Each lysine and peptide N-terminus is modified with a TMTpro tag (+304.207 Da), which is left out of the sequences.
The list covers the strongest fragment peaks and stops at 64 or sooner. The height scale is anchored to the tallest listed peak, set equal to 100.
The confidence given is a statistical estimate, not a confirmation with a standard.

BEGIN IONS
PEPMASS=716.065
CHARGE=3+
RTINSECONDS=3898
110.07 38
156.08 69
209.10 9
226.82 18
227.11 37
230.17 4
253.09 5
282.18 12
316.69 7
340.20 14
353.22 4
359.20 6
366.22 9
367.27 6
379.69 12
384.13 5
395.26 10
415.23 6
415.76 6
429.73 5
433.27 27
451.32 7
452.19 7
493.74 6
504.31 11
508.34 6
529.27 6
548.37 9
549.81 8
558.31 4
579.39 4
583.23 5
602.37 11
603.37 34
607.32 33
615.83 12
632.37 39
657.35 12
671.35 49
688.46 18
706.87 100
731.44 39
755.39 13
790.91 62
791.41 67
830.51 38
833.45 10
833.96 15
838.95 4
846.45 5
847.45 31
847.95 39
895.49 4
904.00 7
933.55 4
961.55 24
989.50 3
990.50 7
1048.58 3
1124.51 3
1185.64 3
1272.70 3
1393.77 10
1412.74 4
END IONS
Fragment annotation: 156.08 (y(1)); 227.11 (y(2)); 340.20 (y(3)); 933.55 (y(9)); 1048.58 (y(10)); 1185.64 (y(11)); 433.27 (b(1)); 504.31 (b(2)); 632.37 (b(3)); 731.44 (b(4)); 830.51 (b(5)); 961.55 (b(6)); 549.81 (b(7)++); 607.32 (b(8)++); 671.35 (b(9)++); 1412.74 (b(10)); 706.87 (b(10)++); 755.39 (b(11)++); 790.91 (b(12)++); 847.45 (b(13)++); 904.00 (b(14)++); 209.10 (y(2)-H2O); 895.49 (b(14)-NH3++); 253.09 (internal HD); 282.18 (internal PAL); 353.22 (internal APAL); 384.13 (internal MHD); 395.26 (internal PALI); 452.19 (internal HDQA); 579.39 (internal PALIIA); 110.07 (imm H); 791.41 (b(12)++ M+1); 847.95 (b(13)++ M+1)
Ranked matches:
- QAQVVMHDQAPALIIAH, 0.99
Modifications: only the fixed ones; Intensity explained: 75%; Backbone bonds with an ion: 16 of 16; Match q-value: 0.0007; Measured neutral mass: 2145.173 Da; Residues whose order the peaks leave open: none

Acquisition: Digestion was done with trypsin. Recorded on Orbitrap Fusion Lumos.